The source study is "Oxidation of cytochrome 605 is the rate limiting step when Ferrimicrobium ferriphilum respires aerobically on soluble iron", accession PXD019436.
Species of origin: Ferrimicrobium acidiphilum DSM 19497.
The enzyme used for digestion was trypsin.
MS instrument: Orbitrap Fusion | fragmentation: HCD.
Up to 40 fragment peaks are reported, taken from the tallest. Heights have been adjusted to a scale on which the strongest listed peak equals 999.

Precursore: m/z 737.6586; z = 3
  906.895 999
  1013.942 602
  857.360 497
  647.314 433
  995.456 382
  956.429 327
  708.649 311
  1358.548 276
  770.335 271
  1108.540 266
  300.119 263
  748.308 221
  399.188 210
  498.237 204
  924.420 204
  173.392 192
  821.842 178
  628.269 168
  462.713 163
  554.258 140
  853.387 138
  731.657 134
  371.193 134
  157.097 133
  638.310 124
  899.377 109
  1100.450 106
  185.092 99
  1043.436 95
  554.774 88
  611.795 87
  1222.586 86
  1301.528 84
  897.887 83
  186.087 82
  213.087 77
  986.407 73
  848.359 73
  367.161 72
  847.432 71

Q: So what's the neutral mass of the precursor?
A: Neutral mass = 3 × (m/z − 1.00728) = 2209.954 Da.

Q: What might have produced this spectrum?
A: SPDVVAFHGGGSGGSESESYER
Certainty: near certain, 99%

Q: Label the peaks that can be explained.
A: 554.258 y4 | 770.335 y6 | 899.377 y7 | 986.407 y8 | 1043.436 y9 | 1100.450 y10 | 1301.528 y13 | 1358.548 y14 | 748.308 y15(2+) | 821.842 y16(2+) | 857.360 y17(2+) | 906.895 y18(2+) | 956.429 y19(2+) | 1013.942 y20(2+) | 708.649 y21(3+) | 185.092 b2 | 300.119 b3 | 399.188 b4 | 848.359 y17-H2O(2+) | 897.887 y18-H2O(2+) | 157.097 a2 | 371.193 a4 | 731.657 precursor-H2O(3+) | 213.087 int(PD)